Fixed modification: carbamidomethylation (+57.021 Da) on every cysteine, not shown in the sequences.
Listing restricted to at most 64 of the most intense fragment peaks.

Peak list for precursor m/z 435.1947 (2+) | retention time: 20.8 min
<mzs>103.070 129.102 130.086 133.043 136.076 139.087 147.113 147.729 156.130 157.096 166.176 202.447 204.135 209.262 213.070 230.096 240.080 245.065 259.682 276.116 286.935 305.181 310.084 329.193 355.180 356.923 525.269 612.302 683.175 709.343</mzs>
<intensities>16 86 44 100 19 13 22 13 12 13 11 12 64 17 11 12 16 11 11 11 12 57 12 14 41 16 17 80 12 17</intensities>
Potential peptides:
1) CPSGYTGK | 0.99
Mods: only the fixed ones; Molecular formula: C36H56N10O13S; Calculated monoisotopic mass: 868.3749 Da; Precursor mass error: -0.1 ppm; Bonds covered: 6 of 7; Protein: Low-density lipoprotein receptor-related protein 2 (LRP2, P98164); Location: 4401-4408; Measured neutral mass: 868.375 Da; Stretches of unproven order: G4-Y5
Interpreted peaks: 129.102 (y1-H2O); 130.086 (y1-NH3); 133.043 (a1); 136.076 (Y immonium); 147.113 (y1); 204.135 (y2); 230.096 (a2); 240.080 (b2-H2O); 305.181 (y3); 355.180 (y7++); 525.269 (y5); 612.302 (y6); 709.343 (y7)

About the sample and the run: The biological material was derived from Homo sapiens. Recorded for this sample: run type: fraction series; material: kidney cortex biopsy, pooled; fraction: gel slice 01. enzyme=trypsin. Acquired on Q Exactive HF.